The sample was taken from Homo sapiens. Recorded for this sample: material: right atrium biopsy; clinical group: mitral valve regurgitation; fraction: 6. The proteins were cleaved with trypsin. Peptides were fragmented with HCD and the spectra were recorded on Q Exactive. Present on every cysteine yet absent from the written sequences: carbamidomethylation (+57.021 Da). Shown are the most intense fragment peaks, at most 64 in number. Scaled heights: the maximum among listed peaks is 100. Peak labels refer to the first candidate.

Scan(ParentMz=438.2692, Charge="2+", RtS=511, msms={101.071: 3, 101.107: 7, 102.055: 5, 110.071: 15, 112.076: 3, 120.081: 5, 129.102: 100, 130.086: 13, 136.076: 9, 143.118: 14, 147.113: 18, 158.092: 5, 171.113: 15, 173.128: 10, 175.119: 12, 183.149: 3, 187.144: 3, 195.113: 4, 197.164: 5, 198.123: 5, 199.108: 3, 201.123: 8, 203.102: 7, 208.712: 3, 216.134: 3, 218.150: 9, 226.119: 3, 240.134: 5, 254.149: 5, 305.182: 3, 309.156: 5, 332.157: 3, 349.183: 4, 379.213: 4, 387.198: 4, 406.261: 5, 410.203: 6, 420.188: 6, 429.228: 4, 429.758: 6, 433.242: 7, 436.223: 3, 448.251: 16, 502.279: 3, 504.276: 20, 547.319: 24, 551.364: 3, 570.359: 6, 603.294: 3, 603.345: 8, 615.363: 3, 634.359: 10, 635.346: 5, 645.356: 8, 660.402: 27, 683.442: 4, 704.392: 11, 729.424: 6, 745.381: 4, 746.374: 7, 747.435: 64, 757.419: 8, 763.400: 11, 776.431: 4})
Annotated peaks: y7 at 747.435, y6 at 660.402, y5 at 547.319, y4 at 448.251, y1 at 175.119, a1 at 101.107, precursor-NH3^2 at 429.758, y7-H2O at 729.424, y1-NH3 at 158.092, b2-H2O at 198.123, y3 at 349.183, y3-NH3 at 332.157, b2-NH3 at 199.108, b2 at 216.134
Leading candidate: KSLVVSSR
Match confidence: confident
Formula: C37H70N12O12; Theoretical neutral mass: 874.5236 Da; Mass error: +0.3 ppm; Share of listed intensity explained: 30%; Bond coverage: 6 of 7; Measured neutral mass: 874.524 Da; Order taken from the database: none
Another precursor seems to contribute: VATVAGSAAK (2+), giving y1 at 147.113, b2 at 171.113, y2 at 218.150, y5 at 433.242, y6 at 504.276, y7 at 603.345, y8 at 704.392